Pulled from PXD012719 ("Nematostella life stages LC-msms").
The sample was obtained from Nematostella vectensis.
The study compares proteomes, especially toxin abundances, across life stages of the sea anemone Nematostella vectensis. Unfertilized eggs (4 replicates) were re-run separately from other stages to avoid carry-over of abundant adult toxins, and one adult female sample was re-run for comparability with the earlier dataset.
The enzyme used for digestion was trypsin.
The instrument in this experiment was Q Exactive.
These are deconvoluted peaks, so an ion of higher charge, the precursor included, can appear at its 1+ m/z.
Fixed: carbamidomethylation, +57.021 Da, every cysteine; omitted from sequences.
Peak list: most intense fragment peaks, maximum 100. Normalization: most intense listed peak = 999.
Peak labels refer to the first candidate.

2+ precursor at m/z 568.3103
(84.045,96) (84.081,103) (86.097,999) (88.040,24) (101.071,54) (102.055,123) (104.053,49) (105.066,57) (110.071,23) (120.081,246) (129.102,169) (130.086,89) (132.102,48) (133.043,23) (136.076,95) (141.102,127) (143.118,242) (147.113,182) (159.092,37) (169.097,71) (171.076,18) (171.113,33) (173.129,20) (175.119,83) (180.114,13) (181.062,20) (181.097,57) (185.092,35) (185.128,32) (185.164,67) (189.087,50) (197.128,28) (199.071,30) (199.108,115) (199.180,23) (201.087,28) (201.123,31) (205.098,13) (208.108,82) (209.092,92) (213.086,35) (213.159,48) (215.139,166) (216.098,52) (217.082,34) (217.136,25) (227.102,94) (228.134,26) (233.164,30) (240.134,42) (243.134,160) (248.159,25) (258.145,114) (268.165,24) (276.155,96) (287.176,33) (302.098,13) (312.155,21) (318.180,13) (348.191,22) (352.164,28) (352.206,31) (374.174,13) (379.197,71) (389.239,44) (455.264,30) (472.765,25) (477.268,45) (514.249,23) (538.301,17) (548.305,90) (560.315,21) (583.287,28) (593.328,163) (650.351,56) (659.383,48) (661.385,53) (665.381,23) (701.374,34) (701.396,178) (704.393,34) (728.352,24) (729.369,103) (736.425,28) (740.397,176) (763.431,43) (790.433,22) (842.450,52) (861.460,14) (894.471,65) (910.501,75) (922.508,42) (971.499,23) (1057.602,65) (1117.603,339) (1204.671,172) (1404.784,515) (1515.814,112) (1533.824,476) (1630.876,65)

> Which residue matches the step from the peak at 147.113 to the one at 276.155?
The step is 129.042; glutamate (E) has residue mass 129.043 and matches it.

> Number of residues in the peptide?
The peptide is 10 residues long.

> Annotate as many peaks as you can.
immonium E-H2O 84.045
immonium K-NH3 84.081
immonium L/I 86.097
a(1) 101.071
immonium E 102.055
immonium F 120.081
y(1)-H2O 129.102
y(1)-NH3 130.086
y(1) 147.113
b(2)-H2O 208.108
b(2)-NH3 209.092
y(2)-H2O 258.145
int(PGL) 268.165
y(2) 276.155
int(GLF) 318.180
int(FGF) 352.164
b(4)-NH3 379.197
y(3) 389.239
b(6)-NH3 583.287
y(5) 593.328
b(7)-H2O 729.369
y(6) 740.397
b(8)-H2O 842.450
y(8) 910.501
b(9)-H2O 971.499

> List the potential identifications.
* QPGLFGFIEK: 99%

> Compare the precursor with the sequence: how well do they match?
With a calculated m/z of 568.3109, the error comes to -1.1 ppm.